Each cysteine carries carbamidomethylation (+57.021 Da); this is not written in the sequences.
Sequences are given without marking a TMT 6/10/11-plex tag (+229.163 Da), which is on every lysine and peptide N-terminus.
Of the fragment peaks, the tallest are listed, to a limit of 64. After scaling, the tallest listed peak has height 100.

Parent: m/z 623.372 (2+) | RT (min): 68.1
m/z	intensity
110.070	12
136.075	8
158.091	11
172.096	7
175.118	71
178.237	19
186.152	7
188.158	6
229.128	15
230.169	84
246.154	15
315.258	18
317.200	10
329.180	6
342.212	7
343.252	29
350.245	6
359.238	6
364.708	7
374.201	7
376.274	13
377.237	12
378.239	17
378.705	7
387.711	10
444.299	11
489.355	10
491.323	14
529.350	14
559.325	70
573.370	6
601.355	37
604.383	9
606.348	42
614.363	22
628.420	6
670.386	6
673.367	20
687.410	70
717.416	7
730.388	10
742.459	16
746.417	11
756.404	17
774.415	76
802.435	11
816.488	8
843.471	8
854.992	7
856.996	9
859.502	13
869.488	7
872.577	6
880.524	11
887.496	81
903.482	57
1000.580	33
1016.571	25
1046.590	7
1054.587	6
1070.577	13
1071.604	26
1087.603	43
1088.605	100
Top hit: LTDNTLIAR
How sure: 0.99
Competing matches: none
Modifications: only the fixed ones; Formula: C51[13C]4H97N14[15N]O17; Calculated mass: 1244.7291 Da; Matched intensity: 58%; Bond coverage: 8 of 8; Protein match: Large ribosomal subunit protein uL30 (RPL7, A0ABI7W764); Species: Felis catus; Order not fixed by the main ion series: none
Peak labels: 158.09 (y1-NH3); 175.12 (y1); 229.13 (y2-NH3); 230.17 (intact tag); 246.15 (y2); 315.26 (a1); 329.18 (internal NTL); 342.21 (y3-NH3); 343.25 (b1); 359.24 (y3); 444.30 (b2); 559.33 (b3); 573.37 (y5); 614.36 (prec-H2O(2+)); 670.39 (y6-NH3); 673.37 (b4); 687.41 (y6); 746.42 (a5); 756.40 (b5-H2O); 774.42 (b5); 802.44 (y7); 859.50 (a6); 869.49 (b6-H2O); 887.50 (b6); 903.48 (y8); 1000.58 (b7); 1054.59 (b8-NH3)

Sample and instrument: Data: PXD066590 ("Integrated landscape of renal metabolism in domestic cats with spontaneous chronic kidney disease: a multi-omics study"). Taxon: Felis catus. Digestion enzyme: trypsin. The spectra were recorded on Orbitrap Fusion Lumos.